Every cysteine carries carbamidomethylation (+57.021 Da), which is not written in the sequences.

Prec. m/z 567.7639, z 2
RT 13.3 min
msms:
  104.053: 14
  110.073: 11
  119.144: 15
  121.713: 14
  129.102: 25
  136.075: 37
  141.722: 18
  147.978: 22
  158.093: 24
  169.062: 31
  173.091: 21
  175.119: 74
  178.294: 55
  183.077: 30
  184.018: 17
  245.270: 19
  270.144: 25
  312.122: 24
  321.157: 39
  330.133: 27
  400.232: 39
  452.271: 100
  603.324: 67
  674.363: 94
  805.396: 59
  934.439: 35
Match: EAEMAQNSVR (firm, 99%)
Monoisotopic mass: 1133.5135 Da
Cleavages seen: 5 of 9
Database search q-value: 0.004
Precursor neutral mass: 1133.513 Da
Stretches of unproven order: E1-A2, Q6-V9
Ion assignments:
  175.119 y1
  603.324 y5
  674.363 y6
  805.396 y7
  934.439 y8
  330.133 b3
  158.093 y1-NH3
  183.077 b2-H2O
  312.122 b3-H2O
  173.091 a2
  104.053 imm M

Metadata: Enzymatic digestion was performed using trypsin. Data were collected on Q Exactive.